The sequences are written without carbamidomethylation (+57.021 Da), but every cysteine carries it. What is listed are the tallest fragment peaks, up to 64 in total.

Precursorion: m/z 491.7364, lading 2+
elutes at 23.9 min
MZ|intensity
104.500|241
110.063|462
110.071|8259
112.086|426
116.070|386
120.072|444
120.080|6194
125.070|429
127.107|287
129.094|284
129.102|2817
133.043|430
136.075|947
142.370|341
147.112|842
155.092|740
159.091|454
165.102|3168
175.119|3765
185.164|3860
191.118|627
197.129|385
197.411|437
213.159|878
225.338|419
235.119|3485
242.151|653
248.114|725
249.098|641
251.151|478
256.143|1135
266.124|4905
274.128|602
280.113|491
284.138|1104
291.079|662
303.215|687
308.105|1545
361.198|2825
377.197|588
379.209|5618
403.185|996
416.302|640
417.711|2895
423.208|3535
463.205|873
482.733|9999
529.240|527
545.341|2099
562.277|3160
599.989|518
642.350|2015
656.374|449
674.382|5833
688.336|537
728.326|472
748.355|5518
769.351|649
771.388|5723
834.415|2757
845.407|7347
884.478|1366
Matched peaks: [(175.12, "y1 +R"), (463.21, "y3 +CQ"), (562.28, "y4 +V"), (748.36, "y5 +W"), (845.41, "y6 +P"), (423.21, "y6^2"), (235.12, "b2 +HP"), (403.19, "b3-18"), (482.73, "p-18^2"), (110.07, "imm. H"), (112.09, "imm. R-17"), (133.04, "imm. C(cam)"), (159.09, "imm. W")]
Proposed sequence: HPWVCQR [very high, 98%]
Modifications: only the fixed ones
Chemical formula: C43H63N15O10S
Calculated monoisotopic mass: 981.4603 Da
Intensity explained: 40%
Cleavages seen: 5 of 6
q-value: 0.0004

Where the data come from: Species sampled: Homo sapiens. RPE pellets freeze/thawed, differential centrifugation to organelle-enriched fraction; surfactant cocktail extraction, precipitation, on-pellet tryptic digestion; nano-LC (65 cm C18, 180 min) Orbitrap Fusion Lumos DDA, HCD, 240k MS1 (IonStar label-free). Conditions of this sample: material: retinal pigment epithelium, organelle-enriched fraction; clinical group: no AMD (Minnesota Grading System stage 1). The digesting enzyme was trypsin. The experiment used Orbitrap Fusion Lumos as its mass spectrometer.